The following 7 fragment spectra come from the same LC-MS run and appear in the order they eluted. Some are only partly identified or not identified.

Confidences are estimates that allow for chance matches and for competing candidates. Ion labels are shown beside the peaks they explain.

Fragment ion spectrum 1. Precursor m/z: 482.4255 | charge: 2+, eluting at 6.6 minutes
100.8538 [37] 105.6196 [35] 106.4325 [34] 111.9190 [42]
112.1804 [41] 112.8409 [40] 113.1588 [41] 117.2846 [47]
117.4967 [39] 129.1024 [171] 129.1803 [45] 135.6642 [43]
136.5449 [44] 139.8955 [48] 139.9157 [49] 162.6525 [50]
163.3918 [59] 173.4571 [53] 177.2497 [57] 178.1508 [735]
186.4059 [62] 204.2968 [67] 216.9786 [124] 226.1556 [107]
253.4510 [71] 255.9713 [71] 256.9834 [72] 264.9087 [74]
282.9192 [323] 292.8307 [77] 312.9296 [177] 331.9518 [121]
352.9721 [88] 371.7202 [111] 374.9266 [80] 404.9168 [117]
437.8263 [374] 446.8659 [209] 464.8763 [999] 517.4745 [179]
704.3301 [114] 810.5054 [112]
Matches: unidentified
Measured neutral mass: 962.836 Da

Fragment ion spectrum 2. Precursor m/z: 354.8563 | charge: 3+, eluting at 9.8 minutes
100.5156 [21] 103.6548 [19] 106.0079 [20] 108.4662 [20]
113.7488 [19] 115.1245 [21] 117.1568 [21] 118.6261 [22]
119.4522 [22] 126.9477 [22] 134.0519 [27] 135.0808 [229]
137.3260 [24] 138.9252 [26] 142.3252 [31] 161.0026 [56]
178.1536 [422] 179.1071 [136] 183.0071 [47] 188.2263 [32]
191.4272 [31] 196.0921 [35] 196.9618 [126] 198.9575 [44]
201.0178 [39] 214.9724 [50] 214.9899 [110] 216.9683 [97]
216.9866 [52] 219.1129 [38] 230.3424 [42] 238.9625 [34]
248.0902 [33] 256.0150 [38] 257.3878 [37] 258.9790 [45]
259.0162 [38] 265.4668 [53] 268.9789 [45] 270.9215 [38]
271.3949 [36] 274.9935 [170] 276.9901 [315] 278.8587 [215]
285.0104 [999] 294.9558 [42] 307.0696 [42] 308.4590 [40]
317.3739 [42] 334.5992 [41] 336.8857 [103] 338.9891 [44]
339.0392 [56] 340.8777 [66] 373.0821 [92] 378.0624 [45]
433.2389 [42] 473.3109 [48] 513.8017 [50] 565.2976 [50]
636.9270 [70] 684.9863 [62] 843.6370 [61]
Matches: unassigned
Measured neutral mass: 1061.547 Da

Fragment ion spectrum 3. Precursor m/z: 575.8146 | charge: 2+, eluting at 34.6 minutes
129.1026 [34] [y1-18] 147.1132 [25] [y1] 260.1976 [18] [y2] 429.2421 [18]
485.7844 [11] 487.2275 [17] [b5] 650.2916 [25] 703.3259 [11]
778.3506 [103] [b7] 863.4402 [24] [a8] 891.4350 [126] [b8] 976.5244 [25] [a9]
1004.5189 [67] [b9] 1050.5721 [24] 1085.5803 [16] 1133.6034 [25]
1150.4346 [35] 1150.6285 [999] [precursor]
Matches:
- RTDGGQYILK (good)
Calculated monoisotopic mass: 1149.6142 Da
Share of listed intensity explained: 90%
Measured neutral mass: 1149.615 Da

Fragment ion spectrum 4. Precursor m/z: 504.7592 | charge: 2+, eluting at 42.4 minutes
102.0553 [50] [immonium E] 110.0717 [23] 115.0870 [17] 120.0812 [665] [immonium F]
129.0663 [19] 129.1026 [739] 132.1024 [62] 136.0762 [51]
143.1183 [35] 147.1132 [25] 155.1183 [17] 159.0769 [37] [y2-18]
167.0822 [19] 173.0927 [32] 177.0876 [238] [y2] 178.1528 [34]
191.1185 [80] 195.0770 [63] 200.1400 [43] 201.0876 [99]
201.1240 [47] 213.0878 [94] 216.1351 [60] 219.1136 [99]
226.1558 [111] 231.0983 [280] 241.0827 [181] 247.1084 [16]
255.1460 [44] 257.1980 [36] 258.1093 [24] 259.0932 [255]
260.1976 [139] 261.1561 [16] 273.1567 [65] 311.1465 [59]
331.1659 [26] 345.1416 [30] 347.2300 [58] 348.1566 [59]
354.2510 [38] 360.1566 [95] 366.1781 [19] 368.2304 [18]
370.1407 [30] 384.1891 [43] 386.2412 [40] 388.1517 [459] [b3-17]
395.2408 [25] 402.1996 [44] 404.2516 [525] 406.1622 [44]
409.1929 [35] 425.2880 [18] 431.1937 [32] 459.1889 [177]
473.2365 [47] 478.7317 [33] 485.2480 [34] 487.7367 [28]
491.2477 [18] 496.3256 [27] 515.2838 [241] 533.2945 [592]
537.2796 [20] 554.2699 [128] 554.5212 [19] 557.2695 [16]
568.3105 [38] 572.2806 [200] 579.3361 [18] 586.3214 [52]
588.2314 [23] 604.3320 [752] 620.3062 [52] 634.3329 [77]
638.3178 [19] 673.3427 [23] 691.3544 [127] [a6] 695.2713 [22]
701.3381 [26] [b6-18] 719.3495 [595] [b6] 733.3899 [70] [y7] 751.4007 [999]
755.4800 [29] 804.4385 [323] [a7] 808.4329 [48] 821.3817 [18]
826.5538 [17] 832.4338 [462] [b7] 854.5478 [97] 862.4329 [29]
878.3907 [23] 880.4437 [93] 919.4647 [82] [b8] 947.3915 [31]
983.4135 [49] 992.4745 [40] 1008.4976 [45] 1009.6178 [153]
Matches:
- QFERGTLSA (good)
Calculated monoisotopic mass: 1007.5036 Da
Share of listed intensity explained: 27%
Measured neutral mass: 1007.504 Da
Apparently also in the isolation window: EEFAEGSKI (2+), giving y1 132.1024, b2 259.0932, y2 260.1976, y3 347.2300, y4 404.2516, b3 406.1622, y5 533.2945, y6 604.3320, y7 751.4007, b8 878.3907, y8 880.4437

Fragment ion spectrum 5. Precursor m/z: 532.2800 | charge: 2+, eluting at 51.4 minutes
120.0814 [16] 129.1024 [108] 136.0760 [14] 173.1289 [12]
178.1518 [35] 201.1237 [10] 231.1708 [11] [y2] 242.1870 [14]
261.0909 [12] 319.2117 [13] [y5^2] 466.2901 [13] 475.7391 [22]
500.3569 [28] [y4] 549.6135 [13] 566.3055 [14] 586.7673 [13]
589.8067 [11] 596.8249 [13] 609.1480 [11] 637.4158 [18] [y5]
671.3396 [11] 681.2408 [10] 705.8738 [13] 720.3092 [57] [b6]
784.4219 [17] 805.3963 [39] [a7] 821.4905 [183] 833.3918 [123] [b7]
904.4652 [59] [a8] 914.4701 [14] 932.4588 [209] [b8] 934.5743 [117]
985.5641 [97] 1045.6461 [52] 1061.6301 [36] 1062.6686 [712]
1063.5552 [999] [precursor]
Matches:
- [-17.0265]-QEDAHRIVL (good)
Calculated monoisotopic mass: 1062.5458 Da
Share of listed intensity explained: 49%
Measured neutral mass: 1062.545 Da

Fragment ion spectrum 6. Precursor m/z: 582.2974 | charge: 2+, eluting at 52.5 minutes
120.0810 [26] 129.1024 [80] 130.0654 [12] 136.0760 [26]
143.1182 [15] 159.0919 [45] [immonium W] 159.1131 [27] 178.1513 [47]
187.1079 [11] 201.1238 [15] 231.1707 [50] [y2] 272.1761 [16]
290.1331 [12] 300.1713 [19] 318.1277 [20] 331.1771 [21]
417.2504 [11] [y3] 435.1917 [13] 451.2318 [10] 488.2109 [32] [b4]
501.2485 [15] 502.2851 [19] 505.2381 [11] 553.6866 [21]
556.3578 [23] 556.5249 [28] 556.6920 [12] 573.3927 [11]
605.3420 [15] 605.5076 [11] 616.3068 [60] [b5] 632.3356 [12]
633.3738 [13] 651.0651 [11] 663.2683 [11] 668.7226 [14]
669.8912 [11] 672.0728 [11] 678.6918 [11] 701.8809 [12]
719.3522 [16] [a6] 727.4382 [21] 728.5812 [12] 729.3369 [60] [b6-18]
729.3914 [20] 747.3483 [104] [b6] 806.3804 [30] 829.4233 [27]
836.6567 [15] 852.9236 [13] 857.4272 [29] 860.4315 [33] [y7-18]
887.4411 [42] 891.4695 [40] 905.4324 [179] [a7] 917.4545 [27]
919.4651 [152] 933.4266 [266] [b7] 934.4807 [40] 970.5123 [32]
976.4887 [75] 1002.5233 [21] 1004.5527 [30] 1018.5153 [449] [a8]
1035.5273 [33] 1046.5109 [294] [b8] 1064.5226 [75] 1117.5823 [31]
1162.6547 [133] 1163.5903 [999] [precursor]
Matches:
- RESDKMWLV (good)
Calculated monoisotopic mass: 1162.5805 Da
Share of listed intensity explained: 63%
Measured neutral mass: 1162.580 Da

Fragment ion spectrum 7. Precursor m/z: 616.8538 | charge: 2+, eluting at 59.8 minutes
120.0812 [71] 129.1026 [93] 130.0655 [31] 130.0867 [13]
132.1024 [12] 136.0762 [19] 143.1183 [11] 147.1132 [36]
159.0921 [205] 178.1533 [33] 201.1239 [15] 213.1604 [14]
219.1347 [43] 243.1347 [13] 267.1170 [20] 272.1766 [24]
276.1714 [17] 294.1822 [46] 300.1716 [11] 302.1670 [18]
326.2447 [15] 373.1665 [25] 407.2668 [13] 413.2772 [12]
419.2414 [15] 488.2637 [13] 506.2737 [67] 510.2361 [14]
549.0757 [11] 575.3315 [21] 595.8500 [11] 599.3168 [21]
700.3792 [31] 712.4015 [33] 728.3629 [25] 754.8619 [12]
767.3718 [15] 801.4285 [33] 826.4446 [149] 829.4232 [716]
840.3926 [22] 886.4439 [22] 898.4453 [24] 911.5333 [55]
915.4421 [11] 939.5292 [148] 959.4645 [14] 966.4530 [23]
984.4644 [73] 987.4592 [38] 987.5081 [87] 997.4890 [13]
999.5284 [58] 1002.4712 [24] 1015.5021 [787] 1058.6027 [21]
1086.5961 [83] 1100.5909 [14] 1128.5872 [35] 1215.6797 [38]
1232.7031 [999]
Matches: unidentified
Measured neutral mass: 1231.693 Da

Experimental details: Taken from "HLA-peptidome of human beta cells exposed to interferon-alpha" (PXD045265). The sample analysed here came from Homo sapiens. Sample conditions: strain: ECN90 beta-cell line; material: pancreatic beta cells; treatment: interferon-alpha; fraction: odd HPLC fractions pool. Proteolytic digestion was not part of the sample preparation. Instrument of acquisition: Q Exactive HF.